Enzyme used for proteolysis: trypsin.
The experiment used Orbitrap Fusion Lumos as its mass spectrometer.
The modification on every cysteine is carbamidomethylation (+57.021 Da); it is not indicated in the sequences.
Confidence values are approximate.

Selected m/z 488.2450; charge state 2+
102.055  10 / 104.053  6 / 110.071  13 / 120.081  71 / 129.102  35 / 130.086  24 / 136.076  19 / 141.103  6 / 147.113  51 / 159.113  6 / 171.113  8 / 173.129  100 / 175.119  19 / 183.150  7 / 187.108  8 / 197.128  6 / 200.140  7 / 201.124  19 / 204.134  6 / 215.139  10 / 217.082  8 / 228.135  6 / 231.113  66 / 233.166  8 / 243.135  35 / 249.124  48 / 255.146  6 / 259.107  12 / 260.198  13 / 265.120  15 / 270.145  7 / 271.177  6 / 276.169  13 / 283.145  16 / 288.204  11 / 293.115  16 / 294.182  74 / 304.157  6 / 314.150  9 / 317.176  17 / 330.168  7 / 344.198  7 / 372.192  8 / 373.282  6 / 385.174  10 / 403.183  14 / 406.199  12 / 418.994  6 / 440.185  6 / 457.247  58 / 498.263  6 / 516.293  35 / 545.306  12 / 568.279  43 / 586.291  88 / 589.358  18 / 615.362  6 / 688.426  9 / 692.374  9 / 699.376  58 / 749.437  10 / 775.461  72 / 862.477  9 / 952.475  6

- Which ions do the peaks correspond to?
  147.113 (y1) | 294.182 (y2) | 457.247 (y3) | 586.291 (y4) | 699.376 (y5) | 129.102 (y1-H2O) | 130.086 (y1-NH3) | 276.169 (y2-H2O) | 568.279 (y4-H2O) | 259.107 (b2-H2O) | 372.192 (b3-H2O) | 102.055 (a1) | 249.124 (a2) | 215.139 (int IE-CO) | 243.135 (int IE) | 265.120 (int EY-CO) | 293.115 (int EY) | 406.199 (int IEY) | 440.185 (int EYF) | 120.081 (imm(F)) | 136.076 (imm(Y))

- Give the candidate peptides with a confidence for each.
  EFIEYFK
Certainty: firm, 99%

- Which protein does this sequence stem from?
  E1 ubiquitin-activating enzyme (g.42566, A0A1B6EJ56, Cuerna arida), residues 964 to 970 (shared; other genes: 1).

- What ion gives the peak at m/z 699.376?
  m/z 699.376, ion y5, the last 5 residues (IEYFK), charge 1+.

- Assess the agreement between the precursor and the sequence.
  Calc. m/z 488.2447, error +0.5 ppm.

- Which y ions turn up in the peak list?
  y1, y2, y3, y4 and y5.